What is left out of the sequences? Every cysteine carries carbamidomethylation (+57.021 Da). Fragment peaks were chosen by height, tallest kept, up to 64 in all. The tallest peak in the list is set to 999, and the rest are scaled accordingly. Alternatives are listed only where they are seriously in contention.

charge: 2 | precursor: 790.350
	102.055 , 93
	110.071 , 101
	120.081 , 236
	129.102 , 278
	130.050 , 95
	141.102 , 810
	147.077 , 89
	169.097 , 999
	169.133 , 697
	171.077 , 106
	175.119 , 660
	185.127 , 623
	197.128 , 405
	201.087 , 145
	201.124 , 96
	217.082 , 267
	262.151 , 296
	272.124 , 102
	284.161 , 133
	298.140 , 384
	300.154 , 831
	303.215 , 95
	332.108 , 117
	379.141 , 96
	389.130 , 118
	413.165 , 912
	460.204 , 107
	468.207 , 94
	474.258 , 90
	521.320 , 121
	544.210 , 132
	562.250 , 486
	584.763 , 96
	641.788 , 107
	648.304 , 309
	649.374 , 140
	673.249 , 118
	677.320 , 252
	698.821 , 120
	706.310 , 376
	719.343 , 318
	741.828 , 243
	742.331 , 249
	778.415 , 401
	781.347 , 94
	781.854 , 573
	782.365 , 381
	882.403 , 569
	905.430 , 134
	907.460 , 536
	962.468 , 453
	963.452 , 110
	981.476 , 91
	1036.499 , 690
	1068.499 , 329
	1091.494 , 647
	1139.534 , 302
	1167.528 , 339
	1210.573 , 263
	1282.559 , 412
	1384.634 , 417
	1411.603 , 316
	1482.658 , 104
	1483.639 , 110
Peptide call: PAEDMEEEQAFKR (90%)
PTMs: none | Formula: C66H102N18O25S | Calculated monoisotopic mass: 1578.6984 Da | Explained intensity: 48% | Neutral mass: 1578.685 Da | Order taken from the database: A10-F11
Annotated peaks:
- imm. E, 102.055
- imm. F, 120.081
- a2, 141.102
- b2, 169.097
- y1, 175.119
- int. AE, 201.087
- b3, 298.140
- y2, 303.215
- b4, 413.165
- y4, 521.320
- b5, 544.210
- y10^2, 641.788
- y5, 649.374
- b6, 673.249
- y11^2, 706.310
- y12^2, 741.828
- y12^2 13C, 742.331
- y6, 778.415
- prec-H2O^2, 781.347
- prec-NH3^2, 781.854
- y7, 907.460
- y8, 1036.499
- y9, 1167.528
- y10, 1282.559
- y11, 1411.603
- y12, 1482.658

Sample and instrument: The specimen is from Homo sapiens. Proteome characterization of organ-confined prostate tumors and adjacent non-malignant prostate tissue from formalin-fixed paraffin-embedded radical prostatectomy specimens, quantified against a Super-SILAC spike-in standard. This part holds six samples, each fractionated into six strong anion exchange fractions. Cleaved with trypsin. Fragmentation type: HCD.